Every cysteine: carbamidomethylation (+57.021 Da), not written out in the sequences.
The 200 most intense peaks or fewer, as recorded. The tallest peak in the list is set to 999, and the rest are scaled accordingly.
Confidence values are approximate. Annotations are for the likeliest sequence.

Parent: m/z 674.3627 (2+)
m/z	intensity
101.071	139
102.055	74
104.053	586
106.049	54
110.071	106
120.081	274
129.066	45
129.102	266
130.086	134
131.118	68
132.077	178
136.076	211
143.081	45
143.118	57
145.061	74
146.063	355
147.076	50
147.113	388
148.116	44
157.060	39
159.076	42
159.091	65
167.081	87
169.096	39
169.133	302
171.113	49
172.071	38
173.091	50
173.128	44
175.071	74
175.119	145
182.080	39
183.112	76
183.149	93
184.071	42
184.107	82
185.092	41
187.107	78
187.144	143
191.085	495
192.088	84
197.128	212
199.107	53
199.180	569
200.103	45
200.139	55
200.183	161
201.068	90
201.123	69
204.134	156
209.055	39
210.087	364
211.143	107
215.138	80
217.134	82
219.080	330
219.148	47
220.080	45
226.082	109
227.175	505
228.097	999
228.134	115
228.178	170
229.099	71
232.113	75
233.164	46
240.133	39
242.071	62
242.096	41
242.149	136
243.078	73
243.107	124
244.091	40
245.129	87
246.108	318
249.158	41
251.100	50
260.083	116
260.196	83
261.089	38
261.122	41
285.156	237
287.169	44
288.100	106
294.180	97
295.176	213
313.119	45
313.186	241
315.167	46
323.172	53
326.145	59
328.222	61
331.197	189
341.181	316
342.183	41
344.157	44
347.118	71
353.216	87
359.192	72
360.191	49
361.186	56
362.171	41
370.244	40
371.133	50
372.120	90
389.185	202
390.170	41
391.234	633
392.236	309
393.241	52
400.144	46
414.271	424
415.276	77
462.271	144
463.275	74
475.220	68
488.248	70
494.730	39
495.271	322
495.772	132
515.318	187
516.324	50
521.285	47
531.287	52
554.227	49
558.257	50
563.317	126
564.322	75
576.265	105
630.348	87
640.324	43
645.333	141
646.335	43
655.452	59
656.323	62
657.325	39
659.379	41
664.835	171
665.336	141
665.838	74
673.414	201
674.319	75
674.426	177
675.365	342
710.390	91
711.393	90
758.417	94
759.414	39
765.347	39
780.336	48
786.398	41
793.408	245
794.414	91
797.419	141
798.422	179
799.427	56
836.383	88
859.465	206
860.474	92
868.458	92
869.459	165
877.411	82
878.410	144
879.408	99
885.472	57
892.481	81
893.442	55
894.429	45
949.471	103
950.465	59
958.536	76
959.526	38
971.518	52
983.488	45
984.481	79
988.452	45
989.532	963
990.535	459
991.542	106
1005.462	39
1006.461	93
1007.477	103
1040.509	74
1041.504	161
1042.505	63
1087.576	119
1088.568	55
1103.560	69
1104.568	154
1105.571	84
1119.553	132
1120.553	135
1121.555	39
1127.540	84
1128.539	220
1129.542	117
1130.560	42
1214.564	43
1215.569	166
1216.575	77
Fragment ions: y1-H2O at 129.102 | y1-NH3 at 130.086 | imm. Y at 136.076 | b2 at 145.061 | y1 at 147.113 | y1 iso1 at 148.116 | y2-NH3 at 187.107 | y2 at 204.134 | b3-H2O at 228.097 | b3-H2O iso1 at 229.099 | b3 at 246.108 | a4 at 331.197 | b4-H2O at 341.181 | b4-H2O iso1 at 342.183 | b4 at 359.192 | internal PVY at 360.191 | y4 at 414.271 | y4 iso1 at 415.276 | internal PVYD at 475.220 | y9++ at 495.271 | y9++ iso1 at 495.772 | y5 at 515.318 | y5 iso1 at 516.324 | internal PVYDT at 576.265 | y6 at 630.348 | y7 at 793.408 | y7 iso1 at 794.414 | y8 at 892.481 | y9-H2O at 971.518 | y9 at 989.532 | y9 iso1 at 990.535 | y9 iso2 at 991.542
Best hit: GSTIPVYDTPIGK, 99%
Theoretical neutral mass: 1346.7082 Da | Precursor mass error: +2.0 ppm | Explained intensity: 27% | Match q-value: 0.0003 | Precursor neutral mass: 1346.711 Da | Specificity: one end was not made by the enzyme

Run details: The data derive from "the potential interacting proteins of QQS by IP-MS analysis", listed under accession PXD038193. Source organism: Arabidopsis thaliana. Sample conditions: material: anthers; time: flower stage 12-15; genotype: wild type; extract: anti-FLAG immunoprecipitation. Enzyme used for proteolysis: trypsin. Setup: LTQ, HCD.